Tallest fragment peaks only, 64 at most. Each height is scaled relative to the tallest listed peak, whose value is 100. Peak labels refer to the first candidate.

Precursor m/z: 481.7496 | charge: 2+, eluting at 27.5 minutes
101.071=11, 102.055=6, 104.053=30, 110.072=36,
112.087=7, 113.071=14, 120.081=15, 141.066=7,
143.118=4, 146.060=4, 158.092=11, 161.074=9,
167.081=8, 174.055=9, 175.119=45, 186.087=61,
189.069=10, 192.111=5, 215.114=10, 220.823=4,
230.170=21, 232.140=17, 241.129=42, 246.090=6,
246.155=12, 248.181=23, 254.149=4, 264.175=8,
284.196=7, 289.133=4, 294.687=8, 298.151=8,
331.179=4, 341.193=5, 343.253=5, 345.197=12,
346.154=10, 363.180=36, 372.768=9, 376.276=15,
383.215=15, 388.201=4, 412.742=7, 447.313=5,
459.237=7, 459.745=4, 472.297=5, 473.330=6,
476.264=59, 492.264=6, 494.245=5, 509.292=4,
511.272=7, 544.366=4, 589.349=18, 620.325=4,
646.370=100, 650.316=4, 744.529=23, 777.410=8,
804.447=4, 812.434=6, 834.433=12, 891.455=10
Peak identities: {"175.119": "y1 +R", "232.140": "y2 +G", "363.180": "y3 +M", "476.264": "y4 +I", "589.349": "y5 +L", "646.370": "y6 +G", "777.410": "y7 +M", "834.433": "y8 +G", "891.455": "y9 +G", "186.087": "b3 +AGG", "215.114": "y2-NH3", "346.154": "y3-NH3", "459.237": "y4-NH3", "101.071": "a2", "158.092": "a3", "161.074": "internal GM-CO", "189.069": "internal GM", "246.090": "internal GGM", "284.196": "internal GLI", "104.053": "M immonium", "112.087": "R-NH3 immonium"}
Assignment: AGGMGLIMGR
Est. probability: 0.99
PTMs: none
Elemental formula: C39H71N13O11S2
Precursor error: +0.9 ppm
Share of listed intensity explained: 55%
Cleavages seen: 9 of 9
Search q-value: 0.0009
Observed mass: 961.485 Da

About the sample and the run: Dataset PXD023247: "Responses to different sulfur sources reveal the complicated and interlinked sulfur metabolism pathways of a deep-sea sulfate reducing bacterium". Organism of origin: Oceanidesulfovibrio marinus. Experimental condition: run type: fraction series; strain: CS1; material: cells. Proteins were digested with trypsin. Run on Q Exactive Plus, fragmented with HCD.